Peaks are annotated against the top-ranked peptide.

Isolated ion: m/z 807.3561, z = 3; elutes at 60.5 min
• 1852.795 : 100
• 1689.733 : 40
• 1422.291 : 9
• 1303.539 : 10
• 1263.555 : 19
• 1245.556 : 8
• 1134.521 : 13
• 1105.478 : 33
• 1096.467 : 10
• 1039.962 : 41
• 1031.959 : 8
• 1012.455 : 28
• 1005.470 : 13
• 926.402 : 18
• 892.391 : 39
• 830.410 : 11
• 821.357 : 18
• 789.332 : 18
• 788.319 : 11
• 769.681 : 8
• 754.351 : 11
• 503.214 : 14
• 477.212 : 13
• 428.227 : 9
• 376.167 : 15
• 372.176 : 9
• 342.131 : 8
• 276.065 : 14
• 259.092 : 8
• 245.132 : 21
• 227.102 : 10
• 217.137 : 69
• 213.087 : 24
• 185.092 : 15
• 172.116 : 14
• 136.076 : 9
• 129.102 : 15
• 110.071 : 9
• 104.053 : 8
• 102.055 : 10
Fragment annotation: 428.227 y4, 788.319 y13++, 926.402 y15++ +YL, 1039.962 y18++ +GGI, 213.087 b2 +DP, 342.131 b3 +E, 129.102 y1-H2O, 185.092 a2, 102.055 Imm-E, 110.071 Imm-H, 136.076 Imm-Y
Likeliest peptide: DPEGGIYLGLC[Carbamidomethyl]RPC[Carbamidomethyl]EC[Carbamidomethyl]N[Deamidated]GHSK
Estimated confidence: very likely
Molecular formula: C99H154N30O35S3
Share of listed intensity explained: 22%
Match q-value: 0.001
Protein's organism: Drosophila melanogaster
Observed mass: 2419.046 Da

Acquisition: The biological source of the sample is Drosophila melanogaster. Sample details: strain: w1118; material: sperm from seminal vesicles; time: 7 days old; medium: cornmeal medium. The protease here was trypsin. The spectra were recorded on Q Exactive.